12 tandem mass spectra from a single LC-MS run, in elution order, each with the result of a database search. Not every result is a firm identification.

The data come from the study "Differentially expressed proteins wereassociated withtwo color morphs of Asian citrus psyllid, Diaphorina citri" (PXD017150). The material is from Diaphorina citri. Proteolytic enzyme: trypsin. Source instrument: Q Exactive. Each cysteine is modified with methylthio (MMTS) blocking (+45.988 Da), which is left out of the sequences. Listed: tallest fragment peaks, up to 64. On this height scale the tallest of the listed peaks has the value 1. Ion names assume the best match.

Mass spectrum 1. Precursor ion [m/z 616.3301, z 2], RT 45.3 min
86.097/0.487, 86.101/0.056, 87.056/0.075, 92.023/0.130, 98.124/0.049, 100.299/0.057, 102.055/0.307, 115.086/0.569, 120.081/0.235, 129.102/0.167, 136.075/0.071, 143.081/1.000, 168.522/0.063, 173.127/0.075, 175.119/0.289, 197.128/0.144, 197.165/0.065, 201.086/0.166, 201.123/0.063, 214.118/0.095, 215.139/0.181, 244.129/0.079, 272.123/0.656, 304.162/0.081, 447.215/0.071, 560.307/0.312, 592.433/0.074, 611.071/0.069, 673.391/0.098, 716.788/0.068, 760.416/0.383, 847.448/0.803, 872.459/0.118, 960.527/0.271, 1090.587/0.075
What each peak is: 143.08 -> b2+; 847.45 -> y7+; 272.12 -> b3+; 115.09 -> a2+; 86.10 -> immonium L/I; 760.42 -> y6+; 560.31 -> y4+; 102.06 -> immonium E; 175.12 -> y1+; 960.53 -> y8+; 201.09 -> int. AE; 673.39 -> y5+; 304.16 -> y2+; 244.13 -> a3+; 173.13 -> int. IS-CO; 447.22 -> y3+; 201.12 -> int. IS
Candidate sequences:
#1 AAEISSILE[Methyl]ER [0.80]
#2 AAEISSILEE[Methyl]R [0.05]
The site of the modification is ambiguous.

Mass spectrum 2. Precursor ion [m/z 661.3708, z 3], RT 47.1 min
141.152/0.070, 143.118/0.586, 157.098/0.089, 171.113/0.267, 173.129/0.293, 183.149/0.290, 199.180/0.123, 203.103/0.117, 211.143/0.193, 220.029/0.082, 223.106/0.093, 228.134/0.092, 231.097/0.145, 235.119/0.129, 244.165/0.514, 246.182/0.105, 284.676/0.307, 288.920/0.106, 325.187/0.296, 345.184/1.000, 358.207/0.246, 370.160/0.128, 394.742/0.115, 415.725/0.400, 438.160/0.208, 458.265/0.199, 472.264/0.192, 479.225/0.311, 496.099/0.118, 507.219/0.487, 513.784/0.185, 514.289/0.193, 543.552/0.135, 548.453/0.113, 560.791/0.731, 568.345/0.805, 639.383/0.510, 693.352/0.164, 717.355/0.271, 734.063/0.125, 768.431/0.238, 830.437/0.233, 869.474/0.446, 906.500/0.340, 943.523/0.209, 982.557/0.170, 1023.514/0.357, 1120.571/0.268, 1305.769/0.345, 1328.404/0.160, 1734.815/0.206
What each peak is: 568.35 -> y5+; 143.12 -> a2+; 244.17 -> y2+; 639.38 -> y6+; 869.47 -> y8+; 906.50 -> y16++; 284.68 -> y5++; 325.19 -> int. PLN; 717.36 -> int. PE[Methyl]E[Methyl]HPV; 171.11 -> b2+; 358.21 -> y3+; 768.43 -> y7+; 982.56 -> y9+
Candidate sequences:
#1 VAPE[Methyl]E[Methyl]HPVLLTEAPLNPK [0.30]
#2 something unlisted [0.70]

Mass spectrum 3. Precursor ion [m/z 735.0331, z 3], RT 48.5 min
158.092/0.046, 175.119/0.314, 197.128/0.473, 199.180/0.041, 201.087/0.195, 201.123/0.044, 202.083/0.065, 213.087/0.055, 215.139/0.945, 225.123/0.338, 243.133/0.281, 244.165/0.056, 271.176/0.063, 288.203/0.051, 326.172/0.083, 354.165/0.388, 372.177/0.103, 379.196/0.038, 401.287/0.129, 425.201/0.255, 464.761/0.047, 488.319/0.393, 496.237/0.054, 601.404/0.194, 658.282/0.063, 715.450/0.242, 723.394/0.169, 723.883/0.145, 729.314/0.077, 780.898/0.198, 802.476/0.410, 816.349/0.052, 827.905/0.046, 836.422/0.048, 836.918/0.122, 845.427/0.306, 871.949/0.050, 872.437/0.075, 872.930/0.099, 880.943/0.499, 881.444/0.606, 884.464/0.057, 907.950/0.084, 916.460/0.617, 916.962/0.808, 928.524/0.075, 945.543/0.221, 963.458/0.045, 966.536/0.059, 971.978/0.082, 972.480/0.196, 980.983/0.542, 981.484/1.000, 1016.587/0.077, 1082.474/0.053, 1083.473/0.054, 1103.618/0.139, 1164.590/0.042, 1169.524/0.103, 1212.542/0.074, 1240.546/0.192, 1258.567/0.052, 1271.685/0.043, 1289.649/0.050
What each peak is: 981.48 -> y18++ 13C; 215.14 -> a2+; 916.96 -> y17++ 13C; 916.46 -> y17++; 881.44 -> y16++ 13C; 980.98 -> y18++; 880.94 -> y16++; 802.48 -> y7+; 488.32 -> y4+; 354.17 -> b3-H2O+; 225.12 -> b2-H2O+; 175.12 -> y1+; 845.43 -> y15++; 243.13 -> b2+; 425.20 -> b4-H2O+; 715.45 -> y6+; 945.54 -> y8+; 780.90 -> y14++; 972.48 -> y18-NH3++; 201.09 -> int. EA; 601.40 -> y5+; 1240.55 -> b12-H2O+; 723.39 -> y13++; 1103.62 -> y10+; 401.29 -> y3+; 836.92 -> y15-NH3++; 1169.52 -> b11-H2O+; 372.18 -> b3+; 907.95 -> y17-NH3++; 971.98 -> y18-H2O++; 1016.59 -> y9+; 872.44 -> y16-NH3++; 928.52 -> y8-NH3+; 202.08 -> int. SN; 271.18 -> y2-NH3+; 1083.47 -> b10-NH3+; 496.24 -> b5-H2O+; 1082.47 -> b10-H2O+; 1258.57 -> b12+; 288.20 -> y2+; 1289.65 -> y12+; 871.95 -> y16-H2O++; 836.42 -> y15-H2O++; 464.76 -> y8-NH3++; 158.09 -> y1-NH3+; 201.12 -> int. LS
Candidate sequences:
#1 ELEAAEDRADSAE[Methyl]SNLSLIR [0.90]
Cleavages seen: 17 of 19; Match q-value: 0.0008; Residues the ladder does not order: E1-L2, A9-D10

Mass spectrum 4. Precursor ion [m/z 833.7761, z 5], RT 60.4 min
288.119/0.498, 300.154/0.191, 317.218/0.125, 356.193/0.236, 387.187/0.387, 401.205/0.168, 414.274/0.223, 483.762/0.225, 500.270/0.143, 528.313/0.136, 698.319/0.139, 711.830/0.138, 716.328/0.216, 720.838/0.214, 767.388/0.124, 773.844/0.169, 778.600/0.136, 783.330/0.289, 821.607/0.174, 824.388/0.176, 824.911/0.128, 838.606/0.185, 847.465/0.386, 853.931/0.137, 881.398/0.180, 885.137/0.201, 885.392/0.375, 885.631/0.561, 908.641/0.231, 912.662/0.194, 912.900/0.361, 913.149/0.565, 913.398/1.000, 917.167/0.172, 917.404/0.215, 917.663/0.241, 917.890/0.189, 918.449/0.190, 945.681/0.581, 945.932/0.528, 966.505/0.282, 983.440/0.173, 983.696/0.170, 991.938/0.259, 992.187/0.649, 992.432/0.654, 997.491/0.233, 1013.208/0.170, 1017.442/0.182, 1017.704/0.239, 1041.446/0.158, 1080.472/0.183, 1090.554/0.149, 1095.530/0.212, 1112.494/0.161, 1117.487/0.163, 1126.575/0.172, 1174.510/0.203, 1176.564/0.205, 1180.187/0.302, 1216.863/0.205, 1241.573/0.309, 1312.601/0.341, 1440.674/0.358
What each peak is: 387.19 -> b4+; 966.51 -> y9+; 483.76 -> y9++; 414.27 -> y4+; 716.33 -> y14++; 1095.53 -> b11-H2O+; 881.40 -> y17++; 773.84 -> y15++; 500.27 -> b5+; 528.31 -> y5+; 317.22 -> y3+
Candidate sequences:
#1 VTGEIQGLEEGNHGFHIHEFGDNTN[Deamidated]GCTSAGPHFNPLGK [0.55]
#2 something unlisted [0.45]

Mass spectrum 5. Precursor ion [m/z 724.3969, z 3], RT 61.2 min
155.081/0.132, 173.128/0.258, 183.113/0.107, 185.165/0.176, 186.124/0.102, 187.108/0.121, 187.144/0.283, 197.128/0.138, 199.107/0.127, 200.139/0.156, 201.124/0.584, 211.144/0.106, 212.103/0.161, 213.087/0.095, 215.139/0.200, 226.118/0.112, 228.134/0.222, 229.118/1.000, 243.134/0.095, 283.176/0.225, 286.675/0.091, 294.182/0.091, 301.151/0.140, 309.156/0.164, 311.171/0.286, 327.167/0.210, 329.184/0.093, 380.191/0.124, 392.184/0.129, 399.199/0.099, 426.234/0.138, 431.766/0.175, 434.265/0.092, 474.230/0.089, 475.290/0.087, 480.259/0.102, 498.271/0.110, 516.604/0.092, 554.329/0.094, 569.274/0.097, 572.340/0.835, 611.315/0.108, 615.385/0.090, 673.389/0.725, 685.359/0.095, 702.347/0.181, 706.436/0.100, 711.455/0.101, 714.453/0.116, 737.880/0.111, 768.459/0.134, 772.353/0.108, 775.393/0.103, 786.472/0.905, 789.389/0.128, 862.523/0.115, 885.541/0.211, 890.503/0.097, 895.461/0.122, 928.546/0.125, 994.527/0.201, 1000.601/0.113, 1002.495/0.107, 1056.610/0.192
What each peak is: 229.12 -> b2+; 786.47 -> y7+; 572.34 -> y5+; 673.39 -> y6+; 201.12 -> a2+; 311.17 -> int. PGGV; 187.14 -> int. LT-CO; 228.13 -> int. NL; 885.54 -> y8+; 327.17 -> int. PTQ; 215.14 -> int. LT; 1056.61 -> y10+; 702.35 -> b7+; 309.16 -> int. PTQ-H2O; 212.10 -> int. PGG; 200.14 -> int. NL-CO; 301.15 -> int. SVN; 426.23 -> int. PTQV; 197.13 -> int. LT-H2O; 768.46 -> y7-H2O+; 155.08 -> int. PG; 392.18 -> b3+; 789.39 -> b8+; 199.11 -> int. TP; 187.11 -> int. VS; 1002.50 -> b10+; 399.20 -> int. NLGN; 890.50 -> y18++; 554.33 -> y5-H2O+; 329.18 -> int. TQV; 434.27 -> y8-H2O++; 286.68 -> y5++; 475.29 -> y4+
Candidate sequences:
#1 VEYPGGVSVNLGNVLTPTQVK [0.99]
Cleavages seen: 11 of 20; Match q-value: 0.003; Residues the ladder does not order: V1-E2, P4-V7, V9-N10, G12-N13, T18-K21

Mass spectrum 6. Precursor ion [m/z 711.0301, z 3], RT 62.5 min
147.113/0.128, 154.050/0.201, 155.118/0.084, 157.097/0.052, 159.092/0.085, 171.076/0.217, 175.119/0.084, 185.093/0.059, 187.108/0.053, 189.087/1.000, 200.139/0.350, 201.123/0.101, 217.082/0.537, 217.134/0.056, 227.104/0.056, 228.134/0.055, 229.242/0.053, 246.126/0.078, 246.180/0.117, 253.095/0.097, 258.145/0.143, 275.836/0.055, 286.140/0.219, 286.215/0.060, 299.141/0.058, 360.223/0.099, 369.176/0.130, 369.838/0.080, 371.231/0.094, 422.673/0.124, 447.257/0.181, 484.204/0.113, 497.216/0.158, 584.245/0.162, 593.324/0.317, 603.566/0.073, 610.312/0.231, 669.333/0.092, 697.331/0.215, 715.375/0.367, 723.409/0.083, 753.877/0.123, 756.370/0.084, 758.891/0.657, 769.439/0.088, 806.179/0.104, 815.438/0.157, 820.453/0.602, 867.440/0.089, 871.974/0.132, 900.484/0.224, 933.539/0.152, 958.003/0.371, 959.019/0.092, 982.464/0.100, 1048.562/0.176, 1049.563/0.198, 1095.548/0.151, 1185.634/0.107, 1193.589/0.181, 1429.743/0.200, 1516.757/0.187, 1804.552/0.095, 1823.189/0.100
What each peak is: 189.09 -> a2+; 758.89 -> y13++; 820.45 -> y7+; 217.08 -> b2+; 958.00 -> y17++; 715.38 -> y12++; 593.32 -> y10++; 610.31 -> y5+; 900.48 -> y16++; 286.14 -> int. N[Deamidated]GL; 1429.74 -> y12+; 1049.56 -> y9+ 13C; 1516.76 -> y13+; 447.26 -> y4+; 1048.56 -> y9+; 497.22 -> int. PFHD; 815.44 -> y14++; 933.54 -> y8+; 871.97 -> y15++; 147.11 -> y1+; 246.18 -> y2+; 484.20 -> b5-H2O+; 1185.63 -> y10+; 201.12 -> int. IS; 360.22 -> y3+; 253.10 -> int. HD; 371.23 -> int. GLIS; 723.41 -> y6+; 185.09 -> int. SP; 157.10 -> int. SP-CO
Candidate sequences:
#1 SEN[Deamidated]GLISPFHDIPLYSNVK [0.90]
Cleavages seen: 16 of 18; Residues the ladder does not order: S1-E2, P8-F9

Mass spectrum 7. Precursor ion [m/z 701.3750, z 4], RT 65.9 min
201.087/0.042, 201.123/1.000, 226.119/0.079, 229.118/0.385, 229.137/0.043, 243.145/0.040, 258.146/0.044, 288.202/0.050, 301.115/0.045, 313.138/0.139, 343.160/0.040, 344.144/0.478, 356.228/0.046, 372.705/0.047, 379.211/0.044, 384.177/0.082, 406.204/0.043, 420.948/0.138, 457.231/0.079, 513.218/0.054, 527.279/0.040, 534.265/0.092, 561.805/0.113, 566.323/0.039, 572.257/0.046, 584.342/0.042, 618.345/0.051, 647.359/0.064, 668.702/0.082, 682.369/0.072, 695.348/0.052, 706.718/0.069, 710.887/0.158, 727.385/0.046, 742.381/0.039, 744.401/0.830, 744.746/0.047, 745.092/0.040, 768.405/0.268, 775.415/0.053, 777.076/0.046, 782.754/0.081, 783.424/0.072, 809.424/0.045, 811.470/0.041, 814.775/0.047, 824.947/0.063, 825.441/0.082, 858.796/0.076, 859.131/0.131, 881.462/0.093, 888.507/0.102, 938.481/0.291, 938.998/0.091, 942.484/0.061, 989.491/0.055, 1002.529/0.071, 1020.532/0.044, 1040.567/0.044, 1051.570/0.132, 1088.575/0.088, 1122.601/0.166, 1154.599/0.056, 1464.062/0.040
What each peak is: 201.12 -> a2+; 744.40 -> y8+; 344.14 -> b3+; 229.12 -> b2+; 938.48 -> y10+; 768.41 -> y17++; 1122.60 -> y12+; 710.89 -> y16++; 1051.57 -> y11+; 859.13 -> y26+++ 13C; 561.81 -> y12++; 881.46 -> y9+; 534.27 -> y6+; 668.70 -> y21+++; 782.75 -> y24+++; 457.23 -> b4+; 858.80 -> y26+++; 682.37 -> y15++; 706.72 -> y22+++; 647.36 -> y7+; 824.95 -> y18++; 1154.60 -> b10+; 618.35 -> y13++; 372.71 -> y8++; 727.39 -> y8-NH3+; 356.23 -> int. INK; 572.26 -> b5+; 301.12 -> int. N[Deamidated]GGA; 379.21 -> int. ALGH; 1040.57 -> b9+; 406.20 -> y4+; 343.16 -> int. DIN; 243.15 -> int. NK
Candidate sequences:
#1 DLDLDINKLNLN[Deamidated]GGAIALGHPLGASGSR [0.99]
Cleavages seen: 20 of 27; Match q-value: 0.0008; Residues the ladder does not order: D1-L2, K8-L9, G14-A15, G23-A24, S25-R28

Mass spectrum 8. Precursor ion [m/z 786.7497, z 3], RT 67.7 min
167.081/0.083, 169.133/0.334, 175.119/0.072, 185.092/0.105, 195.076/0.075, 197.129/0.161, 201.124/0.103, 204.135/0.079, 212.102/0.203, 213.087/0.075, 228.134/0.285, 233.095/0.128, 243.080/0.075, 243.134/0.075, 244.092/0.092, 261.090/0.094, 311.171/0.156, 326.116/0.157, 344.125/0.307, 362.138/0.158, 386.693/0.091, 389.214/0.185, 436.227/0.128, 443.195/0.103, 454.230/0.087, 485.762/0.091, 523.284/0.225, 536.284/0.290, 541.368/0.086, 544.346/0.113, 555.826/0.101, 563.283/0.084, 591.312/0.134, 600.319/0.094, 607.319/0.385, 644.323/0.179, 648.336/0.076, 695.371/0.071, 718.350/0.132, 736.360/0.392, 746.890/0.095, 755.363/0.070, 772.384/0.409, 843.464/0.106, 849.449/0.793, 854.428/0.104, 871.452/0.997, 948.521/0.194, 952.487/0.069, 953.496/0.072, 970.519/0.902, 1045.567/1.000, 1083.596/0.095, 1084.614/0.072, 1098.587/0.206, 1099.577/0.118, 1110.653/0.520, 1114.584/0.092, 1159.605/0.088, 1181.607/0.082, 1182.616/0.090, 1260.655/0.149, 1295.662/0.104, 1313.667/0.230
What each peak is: 1045.57 -> y10+; 871.45 -> b8+; 970.52 -> b9+; 849.45 -> y8+; 772.38 -> b7+; 736.36 -> y7+; 607.32 -> y6+; 169.13 -> int. PV-CO; 536.28 -> y5+; 228.13 -> int. QV; 1313.67 -> b12+; 523.28 -> y10++; 1098.59 -> b10+; 212.10 -> int. NP; 948.52 -> y9+; 389.21 -> y4+; 644.32 -> b6+; 197.13 -> int. PV; 311.17 -> int. NPV; 1260.66 -> y12+; 591.31 -> b11-H2O++; 718.35 -> y7-H2O+; 436.23 -> b8++; 854.43 -> b8-NH3+; 1295.66 -> b12-H2O+; 201.12 -> y2-NH3+; 746.89 -> b14-NH3++; 600.32 -> b11++; 244.09 -> int. DQ; 386.69 -> b7++; 485.76 -> b9++; 1182.62 -> b11-H2O+ 13C; 1159.61 -> y11+; 1181.61 -> b11-H2O+; 648.34 -> b12-H2O++; 243.13 -> int. LE; 953.50 -> b9-NH3+; 755.36 -> b7-NH3+
Candidate sequences:
#1 KGSLE[Methyl]DQVVQTNPVLEAFGNAK [0.60]
#2 KGSLED[Methyl]QVVQTNPVLEAFGNAK [0.20]
#3 K[Methyl]GSLEDQVVQTNPVLEAFGNAK [0.05]
#4 something unlisted [0.15]
The site of the modification is ambiguous.

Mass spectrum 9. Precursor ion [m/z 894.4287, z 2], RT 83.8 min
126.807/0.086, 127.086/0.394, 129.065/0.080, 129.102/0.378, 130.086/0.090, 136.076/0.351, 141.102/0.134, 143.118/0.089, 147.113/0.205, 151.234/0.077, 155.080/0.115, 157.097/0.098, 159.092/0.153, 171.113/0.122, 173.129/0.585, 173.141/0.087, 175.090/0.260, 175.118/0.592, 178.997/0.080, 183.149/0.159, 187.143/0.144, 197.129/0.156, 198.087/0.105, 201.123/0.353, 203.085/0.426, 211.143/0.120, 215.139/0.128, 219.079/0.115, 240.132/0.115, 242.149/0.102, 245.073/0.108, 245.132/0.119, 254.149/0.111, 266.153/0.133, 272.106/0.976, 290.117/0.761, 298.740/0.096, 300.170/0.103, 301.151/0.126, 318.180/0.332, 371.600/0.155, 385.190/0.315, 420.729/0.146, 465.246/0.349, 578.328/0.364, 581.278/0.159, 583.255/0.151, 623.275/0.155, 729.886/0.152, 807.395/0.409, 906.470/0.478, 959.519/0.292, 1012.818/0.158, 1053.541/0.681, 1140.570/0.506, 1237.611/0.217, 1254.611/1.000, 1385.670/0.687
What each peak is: 1254.61 -> y10+; 272.11 -> b3-H2O+; 290.12 -> b3+; 1385.67 -> y11+; 1053.54 -> y8+; 175.12 -> y1+; 173.13 -> int. SI-CO; 1140.57 -> y9+; 906.47 -> y7+; 203.09 -> b2+; 807.40 -> y6+; 578.33 -> y4+; 201.12 -> int. SI; 465.25 -> y3+; 318.18 -> y2+; 385.19 -> b4-H2O+; 175.09 -> a2+; 301.15 -> y2-NH3+; 245.13 -> int. IM; 219.08 -> int. MS; 300.17 -> y2-H2O+
Candidate sequences:
#1 AMSIMNSFVNDIFE[Methyl]R [0.90]
Cleavages seen: 12 of 14; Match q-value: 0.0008; Residues the ladder does not order: A1-M2, N10-D11

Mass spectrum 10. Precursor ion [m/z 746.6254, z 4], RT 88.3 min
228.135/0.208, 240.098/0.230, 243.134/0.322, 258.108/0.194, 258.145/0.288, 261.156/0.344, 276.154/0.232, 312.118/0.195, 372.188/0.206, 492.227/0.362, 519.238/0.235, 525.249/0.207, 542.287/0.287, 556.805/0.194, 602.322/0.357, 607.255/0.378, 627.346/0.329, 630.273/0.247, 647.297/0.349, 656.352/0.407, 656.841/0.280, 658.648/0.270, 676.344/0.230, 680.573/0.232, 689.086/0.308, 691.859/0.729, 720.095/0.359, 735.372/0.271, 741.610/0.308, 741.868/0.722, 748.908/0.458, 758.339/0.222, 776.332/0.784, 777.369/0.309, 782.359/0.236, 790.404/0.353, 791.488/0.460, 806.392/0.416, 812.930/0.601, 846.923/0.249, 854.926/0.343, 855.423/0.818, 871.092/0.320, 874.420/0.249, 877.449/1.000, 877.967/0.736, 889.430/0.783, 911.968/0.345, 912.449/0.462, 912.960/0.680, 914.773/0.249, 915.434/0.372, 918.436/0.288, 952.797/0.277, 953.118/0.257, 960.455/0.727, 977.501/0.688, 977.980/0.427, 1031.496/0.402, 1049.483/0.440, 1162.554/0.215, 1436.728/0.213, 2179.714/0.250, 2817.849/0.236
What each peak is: 1049.48 -> y9+; 806.39 -> y7+; 607.26 -> y5+; 492.23 -> y4+; 790.40 -> b14++; 854.93 -> b15++; 258.15 -> y2-H2O+; 914.77 -> y24+++; 874.42 -> y15++; 276.15 -> y2+; 676.34 -> b12++; 1162.55 -> y10+; 525.25 -> y9++
Candidate sequences:
#1 KLEGELQTLHSDLDELLNEAKN[Deamidated]SEEK [0.90]
Cleavages seen: 11 of 25; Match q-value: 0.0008; Residues the ladder does not order: K1-L2, E3-S11, L13-D14, N18-E19, A20-K21, S23-E24, E25-K26

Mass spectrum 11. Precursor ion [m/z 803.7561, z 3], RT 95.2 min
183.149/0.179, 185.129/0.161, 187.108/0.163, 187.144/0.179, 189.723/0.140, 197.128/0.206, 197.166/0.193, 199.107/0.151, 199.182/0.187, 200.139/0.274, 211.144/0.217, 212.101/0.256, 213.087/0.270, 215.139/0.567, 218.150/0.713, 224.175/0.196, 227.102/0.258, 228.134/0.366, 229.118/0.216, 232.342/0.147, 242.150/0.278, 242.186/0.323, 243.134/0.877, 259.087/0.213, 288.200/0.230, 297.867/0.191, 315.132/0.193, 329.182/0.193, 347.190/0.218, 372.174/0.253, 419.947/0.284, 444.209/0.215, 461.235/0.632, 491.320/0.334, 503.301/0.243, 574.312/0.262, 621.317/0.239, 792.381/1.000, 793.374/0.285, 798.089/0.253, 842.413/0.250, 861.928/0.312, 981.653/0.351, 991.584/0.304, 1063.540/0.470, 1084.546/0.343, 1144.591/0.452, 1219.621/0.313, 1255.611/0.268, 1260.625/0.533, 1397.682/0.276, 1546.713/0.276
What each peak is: nothing assigned
Candidate sequences: no reliable match

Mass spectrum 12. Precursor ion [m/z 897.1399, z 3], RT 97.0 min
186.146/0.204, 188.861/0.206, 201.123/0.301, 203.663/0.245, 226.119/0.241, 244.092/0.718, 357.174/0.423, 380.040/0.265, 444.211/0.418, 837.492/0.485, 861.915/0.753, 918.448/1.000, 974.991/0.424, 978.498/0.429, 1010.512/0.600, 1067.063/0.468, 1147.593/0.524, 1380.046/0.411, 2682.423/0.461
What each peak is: nothing assigned
Candidate sequences: no peptide assigned